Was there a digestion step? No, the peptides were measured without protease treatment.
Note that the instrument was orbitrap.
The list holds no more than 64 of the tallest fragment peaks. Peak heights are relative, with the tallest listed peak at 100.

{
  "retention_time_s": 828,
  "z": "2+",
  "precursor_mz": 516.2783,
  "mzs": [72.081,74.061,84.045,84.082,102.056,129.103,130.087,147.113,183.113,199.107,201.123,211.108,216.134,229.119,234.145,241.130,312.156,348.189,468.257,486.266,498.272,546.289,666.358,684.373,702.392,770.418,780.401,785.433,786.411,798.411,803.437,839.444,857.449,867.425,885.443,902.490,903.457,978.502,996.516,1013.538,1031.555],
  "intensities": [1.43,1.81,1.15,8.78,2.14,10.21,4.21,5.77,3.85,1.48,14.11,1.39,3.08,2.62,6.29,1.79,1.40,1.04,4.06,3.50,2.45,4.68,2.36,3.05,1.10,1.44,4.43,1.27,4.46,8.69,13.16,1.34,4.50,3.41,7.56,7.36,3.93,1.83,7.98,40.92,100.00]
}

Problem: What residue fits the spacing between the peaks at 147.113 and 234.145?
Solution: Observed 87.032, residue mass 87.032, matched to serine (S).

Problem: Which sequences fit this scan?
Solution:
  EVTRPTNSK (99%)

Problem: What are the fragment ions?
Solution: Imm-V = 72.081 | Imm-T = 74.061 | Imm-E-H2O = 84.045 | Imm-K-NH3 = 84.082 | a1 = 102.056 | y1-H2O = 129.103 | y1-NH3 = 130.087 | y1 = 147.113 | a2 = 201.123 | b2-H2O = 211.108 | y2-H2O = 216.134 | b2 = 229.119 | y2 = 234.145 | b3-H2O = 312.156 | y3 = 348.189 | b4-H2O = 468.257 | b4 = 486.266 | y5 = 546.289 | b6-H2O = 666.358 | b6 = 684.373 | y6 = 702.392 | a7 = 770.418 | b7-H2O = 780.401 | y7-H2O = 785.433 | y7-NH3 = 786.411 | b7 = 798.411 | y7 = 803.437 | a8 = 857.449 | b8-H2O = 867.425 | b8 = 885.443 | prec = 1031.555